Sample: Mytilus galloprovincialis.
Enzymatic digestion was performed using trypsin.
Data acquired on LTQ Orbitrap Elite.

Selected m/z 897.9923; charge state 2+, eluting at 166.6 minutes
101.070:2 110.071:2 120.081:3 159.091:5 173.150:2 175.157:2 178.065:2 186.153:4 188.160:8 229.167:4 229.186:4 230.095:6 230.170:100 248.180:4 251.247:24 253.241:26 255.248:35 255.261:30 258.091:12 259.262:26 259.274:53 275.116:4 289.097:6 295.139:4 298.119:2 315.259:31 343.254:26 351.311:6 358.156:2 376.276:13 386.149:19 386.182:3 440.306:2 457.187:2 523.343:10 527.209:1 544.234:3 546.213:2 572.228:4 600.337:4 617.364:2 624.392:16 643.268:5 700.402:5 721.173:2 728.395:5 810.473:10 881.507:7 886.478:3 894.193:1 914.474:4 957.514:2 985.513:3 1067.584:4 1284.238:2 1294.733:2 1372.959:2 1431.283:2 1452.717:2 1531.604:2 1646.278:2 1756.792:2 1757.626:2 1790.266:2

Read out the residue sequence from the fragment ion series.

The precursor sits at m/z 897.9923 with charge 2+, so the neutral mass is 1793.970 Da.

Beginning at water plus a proton (19.018), read the y ions from the C-terminus:
y1 376.276: +357.258 = K(+229.16)
y2 523.343: +147.067 = F
y3 624.392: +101.049 = T
y4 810.473: +186.081 = W
y5 881.507: +71.034 = A
y6 1067.584: +186.077 = W
y ion 1452.717: +385.133 = a gap, not read here
The whole peptide (MH+) lies 342.26 above the last y ion, matching L/I with the terminal +229.16

b-ion series, N-terminus onward, starting at 1.007 (a proton):
b1 343.254: +342.247 = L/I with the terminal +229.16
b2 440.306: +97.052 = P
b3 600.337: +160.031 = C(+57.02)
b4 728.395: +128.058 = Q
b5 914.474: +186.079 = W
b6 985.513: +71.039 = A

The sequence assigned to this spectrum is (tmt)-LPC(cam)QWAWTFK(tmt), and its computed mass is 1793.969 Da. Note that the steps do not separate L from I.

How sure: strong
Peak assignments: 230.17 cleaved tag; 315.26 a1; 343.25 b1; 386.15 internal PC(cam)Q; 624.39 y3; 376.28 y1; 523.34 y2; 810.47 y4; 881.51 y5; 159.09 imm. W; 643.27 internal PC(cam)QWA; 700.40 a4; 728.40 b4; 600.34 b3; 572.23 internal PC(cam)QW; 914.47 b5; 1067.58 y6; 886.48 a5; 985.51 b6; 386.18 internal QWA; 120.08 imm. F; 1452.72 y9; 546.21 internal C(cam)QWA; 101.07 imm. Q; 957.51 a6; 440.31 b2